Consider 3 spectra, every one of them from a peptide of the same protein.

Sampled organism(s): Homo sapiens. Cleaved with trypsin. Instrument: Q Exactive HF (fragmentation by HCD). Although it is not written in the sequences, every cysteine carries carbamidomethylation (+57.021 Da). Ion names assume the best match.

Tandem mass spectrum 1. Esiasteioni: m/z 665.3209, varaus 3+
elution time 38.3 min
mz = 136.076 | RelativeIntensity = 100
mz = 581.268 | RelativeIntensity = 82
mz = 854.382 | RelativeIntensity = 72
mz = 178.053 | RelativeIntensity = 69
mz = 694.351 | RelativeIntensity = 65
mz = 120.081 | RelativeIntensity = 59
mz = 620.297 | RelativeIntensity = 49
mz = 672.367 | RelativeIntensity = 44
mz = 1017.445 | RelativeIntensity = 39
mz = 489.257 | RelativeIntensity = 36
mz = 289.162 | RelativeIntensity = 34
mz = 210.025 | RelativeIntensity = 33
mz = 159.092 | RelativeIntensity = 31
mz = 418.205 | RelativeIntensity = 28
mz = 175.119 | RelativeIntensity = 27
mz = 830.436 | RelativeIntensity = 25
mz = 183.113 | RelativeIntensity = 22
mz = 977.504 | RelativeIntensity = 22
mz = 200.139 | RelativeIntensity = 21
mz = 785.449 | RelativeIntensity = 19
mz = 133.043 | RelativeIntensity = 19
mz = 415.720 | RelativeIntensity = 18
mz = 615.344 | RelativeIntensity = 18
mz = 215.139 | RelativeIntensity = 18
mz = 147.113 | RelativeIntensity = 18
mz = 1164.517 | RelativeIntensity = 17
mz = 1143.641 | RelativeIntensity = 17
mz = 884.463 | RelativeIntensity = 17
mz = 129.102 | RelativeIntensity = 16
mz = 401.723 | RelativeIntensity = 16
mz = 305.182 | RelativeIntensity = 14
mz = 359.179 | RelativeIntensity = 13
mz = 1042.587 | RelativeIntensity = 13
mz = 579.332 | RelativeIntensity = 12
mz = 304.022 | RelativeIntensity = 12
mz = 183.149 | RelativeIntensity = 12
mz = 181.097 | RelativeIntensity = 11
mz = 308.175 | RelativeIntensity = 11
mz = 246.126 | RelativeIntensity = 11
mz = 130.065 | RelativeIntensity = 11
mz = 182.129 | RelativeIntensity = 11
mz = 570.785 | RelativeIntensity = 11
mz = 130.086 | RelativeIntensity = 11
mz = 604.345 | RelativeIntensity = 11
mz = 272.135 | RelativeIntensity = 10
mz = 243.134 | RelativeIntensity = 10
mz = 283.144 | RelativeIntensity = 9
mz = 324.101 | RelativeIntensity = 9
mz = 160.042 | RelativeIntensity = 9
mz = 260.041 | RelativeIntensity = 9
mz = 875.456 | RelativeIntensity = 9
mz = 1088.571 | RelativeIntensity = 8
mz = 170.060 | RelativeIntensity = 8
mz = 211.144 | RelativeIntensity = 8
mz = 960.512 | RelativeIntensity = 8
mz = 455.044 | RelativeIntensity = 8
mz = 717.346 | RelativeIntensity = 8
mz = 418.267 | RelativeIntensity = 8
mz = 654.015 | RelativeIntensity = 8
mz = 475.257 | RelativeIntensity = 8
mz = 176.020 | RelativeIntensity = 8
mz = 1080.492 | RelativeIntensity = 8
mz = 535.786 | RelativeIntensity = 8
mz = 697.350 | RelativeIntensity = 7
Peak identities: y1 +R 175.119; y2 +N 289.162; y3 +E 418.205; y4 +Y 581.268; y5 +L 694.351; y6 +C 854.382; y7 +Y 1017.445; y8 +F 1164.517; b2 +LT 215.139; b4 +HH 489.257; b5 +M 620.297; b6 +P 717.346; b6++ 359.179; b7 +L 830.436; b7++ 415.720; b8 +F 977.504; b9++ +Y 570.785; y2-NH3 272.135; int(PL-CO) 183.149; int(PL) 211.144; int(YC) 324.101; imm. F 120.081; imm. C(cam) 133.043; imm. Y 136.076
Best candidate: LTHHMPLFYCLYENR
P(correct): 99%
Close rivals: none close
Probable second peptide in the scan: LEQDQLWIGTK (2+), giving y1 147.113; b2 243.134; y3 305.182; y4 418.267; y5 604.345; y8 960.512; y9 1088.571

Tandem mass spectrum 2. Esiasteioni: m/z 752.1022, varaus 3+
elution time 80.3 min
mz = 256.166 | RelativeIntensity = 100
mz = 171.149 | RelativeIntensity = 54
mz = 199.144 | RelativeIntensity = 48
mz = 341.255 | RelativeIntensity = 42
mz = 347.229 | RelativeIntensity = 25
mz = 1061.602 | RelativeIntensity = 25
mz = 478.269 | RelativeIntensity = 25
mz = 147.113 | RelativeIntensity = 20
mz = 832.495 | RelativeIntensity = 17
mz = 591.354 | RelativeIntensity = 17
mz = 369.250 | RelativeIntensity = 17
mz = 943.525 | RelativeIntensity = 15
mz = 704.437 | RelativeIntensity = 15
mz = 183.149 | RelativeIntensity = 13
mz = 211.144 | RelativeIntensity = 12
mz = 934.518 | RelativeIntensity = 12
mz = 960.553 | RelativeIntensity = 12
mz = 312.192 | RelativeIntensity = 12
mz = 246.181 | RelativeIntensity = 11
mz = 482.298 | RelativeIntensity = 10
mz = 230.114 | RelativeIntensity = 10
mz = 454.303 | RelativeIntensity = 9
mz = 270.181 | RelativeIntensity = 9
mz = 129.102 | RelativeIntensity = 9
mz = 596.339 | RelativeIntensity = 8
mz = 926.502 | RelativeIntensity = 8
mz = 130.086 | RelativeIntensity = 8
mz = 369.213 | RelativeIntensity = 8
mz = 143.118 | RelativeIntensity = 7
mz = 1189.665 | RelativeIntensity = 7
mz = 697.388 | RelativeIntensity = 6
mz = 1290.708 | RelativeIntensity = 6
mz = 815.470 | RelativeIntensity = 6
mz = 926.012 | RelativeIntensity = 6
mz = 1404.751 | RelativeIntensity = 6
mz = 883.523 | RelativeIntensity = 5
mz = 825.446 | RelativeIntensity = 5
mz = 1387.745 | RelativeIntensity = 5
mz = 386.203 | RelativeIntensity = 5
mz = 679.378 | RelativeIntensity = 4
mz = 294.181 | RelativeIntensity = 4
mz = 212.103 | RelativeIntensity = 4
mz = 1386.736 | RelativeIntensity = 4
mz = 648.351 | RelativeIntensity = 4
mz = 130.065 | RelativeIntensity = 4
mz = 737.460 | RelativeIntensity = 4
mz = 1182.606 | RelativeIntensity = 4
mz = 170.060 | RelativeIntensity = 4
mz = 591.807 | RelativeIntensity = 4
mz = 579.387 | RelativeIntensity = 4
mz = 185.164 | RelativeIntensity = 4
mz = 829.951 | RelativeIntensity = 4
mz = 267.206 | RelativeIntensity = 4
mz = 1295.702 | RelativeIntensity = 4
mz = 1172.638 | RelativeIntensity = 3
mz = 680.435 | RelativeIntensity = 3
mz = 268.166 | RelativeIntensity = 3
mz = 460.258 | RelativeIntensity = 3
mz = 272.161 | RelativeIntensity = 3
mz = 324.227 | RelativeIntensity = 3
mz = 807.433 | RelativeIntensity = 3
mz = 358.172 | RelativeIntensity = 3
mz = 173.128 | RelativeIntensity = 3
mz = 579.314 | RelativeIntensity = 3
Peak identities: y1 +K 147.113; y2 +V 246.181; y3 +T 347.229; y4 +M 478.269; y5 +L 591.354; y6 +L 704.437; y7 +Q 832.495; y8 +Q 960.553; y9 +T 1061.602; y10 +Q 1189.665; y11 +T 1290.708; y12 +N 1404.751; y17++ 943.525; b2 +VV 199.144; b3 +G 256.166; b4 +L 369.250; b6 +PL 579.387; b7 +T 680.435; b8 +G 737.460; y1-H2O 129.102; y1-NH3 130.086; y4-H2O 460.258; y7-NH3 815.470; y10-NH3 1172.638; y12-H2O 1386.736; y15-NH3++ 829.951; y17-H2O++ 934.518; a2 171.149; a4 341.255; int(LP-CO) 183.149; int(LP) 211.144; int(TQ-H2O) 212.103; int(TQ) 230.114; int(GLP) 268.166; int(VGL) 270.181; int(LTG) 272.161; int(PLT-H2O) 294.181; int(PLT) 312.192; int(LPL) 324.227; int(QTQ) 358.172; int(PLTG) 369.213; int(TGLN) 386.203; int(PLTGL) 482.298; int(PLTGLN) 596.339; y12-H2O iso1 1387.745
Best candidate: VVGLPLTGLNTQTQQLLMTVK
P(correct): 99%
Close rivals: none close

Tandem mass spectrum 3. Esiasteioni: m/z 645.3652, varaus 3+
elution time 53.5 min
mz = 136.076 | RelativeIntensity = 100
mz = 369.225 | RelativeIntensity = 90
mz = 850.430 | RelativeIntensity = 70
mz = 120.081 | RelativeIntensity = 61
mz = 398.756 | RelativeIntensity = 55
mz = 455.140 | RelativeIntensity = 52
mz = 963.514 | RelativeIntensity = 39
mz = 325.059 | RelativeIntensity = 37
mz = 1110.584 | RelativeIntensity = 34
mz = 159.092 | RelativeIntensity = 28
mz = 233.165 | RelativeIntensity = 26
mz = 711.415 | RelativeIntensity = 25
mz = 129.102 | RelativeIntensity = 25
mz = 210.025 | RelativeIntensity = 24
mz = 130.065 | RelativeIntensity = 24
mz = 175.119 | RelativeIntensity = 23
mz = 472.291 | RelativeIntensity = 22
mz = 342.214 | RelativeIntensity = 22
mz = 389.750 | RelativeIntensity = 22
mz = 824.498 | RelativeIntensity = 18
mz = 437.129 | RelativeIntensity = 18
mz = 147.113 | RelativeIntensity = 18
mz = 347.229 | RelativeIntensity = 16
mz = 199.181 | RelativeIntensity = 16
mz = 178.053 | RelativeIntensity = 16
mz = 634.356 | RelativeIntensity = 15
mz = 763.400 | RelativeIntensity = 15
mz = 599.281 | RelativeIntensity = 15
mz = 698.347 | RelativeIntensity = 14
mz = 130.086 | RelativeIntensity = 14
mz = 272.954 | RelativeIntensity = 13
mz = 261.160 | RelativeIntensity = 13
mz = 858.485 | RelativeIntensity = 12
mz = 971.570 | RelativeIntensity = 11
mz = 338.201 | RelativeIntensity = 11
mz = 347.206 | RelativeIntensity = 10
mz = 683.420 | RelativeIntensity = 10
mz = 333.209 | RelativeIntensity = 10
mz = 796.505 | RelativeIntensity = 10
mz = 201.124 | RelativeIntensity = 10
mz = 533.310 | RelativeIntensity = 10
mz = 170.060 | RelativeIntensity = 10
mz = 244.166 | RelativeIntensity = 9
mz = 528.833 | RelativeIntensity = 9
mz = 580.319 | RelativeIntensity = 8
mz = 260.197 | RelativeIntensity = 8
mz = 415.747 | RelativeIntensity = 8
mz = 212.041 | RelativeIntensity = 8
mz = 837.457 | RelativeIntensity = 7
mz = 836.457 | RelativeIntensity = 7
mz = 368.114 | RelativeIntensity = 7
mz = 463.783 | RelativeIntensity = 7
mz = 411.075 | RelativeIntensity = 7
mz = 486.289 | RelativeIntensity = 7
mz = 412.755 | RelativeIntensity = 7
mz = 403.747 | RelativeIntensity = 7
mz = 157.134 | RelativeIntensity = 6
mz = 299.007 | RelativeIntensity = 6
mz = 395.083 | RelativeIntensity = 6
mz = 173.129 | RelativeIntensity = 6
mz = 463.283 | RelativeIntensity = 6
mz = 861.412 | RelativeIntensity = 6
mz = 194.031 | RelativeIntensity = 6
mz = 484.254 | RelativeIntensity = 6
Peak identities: y1 +K 147.113; y2 +L 260.197; y3 +S 347.229; y4 +W 533.310; y5 +T 634.356; y6 +E 763.400; y7 +S 850.430; y8 +L 963.514; y9 +F 1110.584; b6 711.415; b7 +I 824.498; b7++ 412.755; b8 +F 971.570; b8++ 486.289; y1-H2O 129.102; y1-NH3 130.086; b5-H2O 580.319; b6-H2O++ 347.206; b7-H2O++ 403.747; a6 683.420; a7 796.505; imm. F 120.081; imm. W 159.092
Best candidate: ERKPSLIFLSETWSLK
P(correct): 99%
Close rivals: none close

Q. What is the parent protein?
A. NACHT, LRR and PYD domains-containing protein 11 (NLRP11, P59045).

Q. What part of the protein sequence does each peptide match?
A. LTHHMPLFYCLYENR (539-553), VVGLPLTGLNTQTQQLLMTVK (950-970), ERKPSLIFLSETWSLK (971-986).

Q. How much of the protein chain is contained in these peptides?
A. 52 of 1033 residues (5%).